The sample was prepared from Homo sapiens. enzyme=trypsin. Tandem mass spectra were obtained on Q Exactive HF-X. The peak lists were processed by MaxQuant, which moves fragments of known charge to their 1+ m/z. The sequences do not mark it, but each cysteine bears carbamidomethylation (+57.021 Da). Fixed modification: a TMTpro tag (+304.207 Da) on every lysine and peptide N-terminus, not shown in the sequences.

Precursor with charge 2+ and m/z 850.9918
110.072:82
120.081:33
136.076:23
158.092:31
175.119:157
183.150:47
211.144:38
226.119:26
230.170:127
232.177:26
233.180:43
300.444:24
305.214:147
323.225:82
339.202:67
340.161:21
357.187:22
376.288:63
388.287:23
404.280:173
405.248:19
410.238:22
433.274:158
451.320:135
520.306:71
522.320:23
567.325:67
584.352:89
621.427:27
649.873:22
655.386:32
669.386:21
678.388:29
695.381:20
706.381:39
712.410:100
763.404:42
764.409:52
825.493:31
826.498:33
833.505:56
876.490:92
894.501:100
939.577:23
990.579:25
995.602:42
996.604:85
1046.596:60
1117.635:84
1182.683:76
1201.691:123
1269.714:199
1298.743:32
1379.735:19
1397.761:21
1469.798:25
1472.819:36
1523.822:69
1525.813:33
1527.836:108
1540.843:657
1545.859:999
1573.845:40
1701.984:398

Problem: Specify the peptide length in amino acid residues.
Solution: Length: 13 residues.

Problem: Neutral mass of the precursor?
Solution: It is 1699.969 Da, since (m/z − 1.00728) × 2 gives that value.

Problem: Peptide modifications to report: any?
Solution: No.

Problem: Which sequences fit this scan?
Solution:
* QSWGLLGAPIQAR	near certain

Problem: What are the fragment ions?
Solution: y1 = 175.119 | y5 = 584.352 | y6 = 655.386 | y7 = 712.410 | y8 = 825.493 | y10 = 995.602 | b1 = 433.274 | b2 = 520.306 | b3 = 706.381 | b4 = 763.404 | b5 = 876.490 | b7 = 1046.596 | b8 = 1117.635 | y1-NH3 = 158.092 | y3-NH3 = 357.187 | y5-NH3 = 567.325 | y7-NH3 = 695.381 | a3 = 678.388 | int. GAP = 226.119 | int. PIQ = 339.202 | int. APIQ = 410.238 | tag ion = 305.214 | y8 13C = 826.498

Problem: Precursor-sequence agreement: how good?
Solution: The error is -0.2 ppm relative to the theoretical m/z of 850.9920.

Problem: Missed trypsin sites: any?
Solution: Missed cleavages: none.

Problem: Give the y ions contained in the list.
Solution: y1, y5, y6, y7, y8 and y10.

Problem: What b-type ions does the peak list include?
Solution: b1, b2, b3, b4, b5, b7 and b8.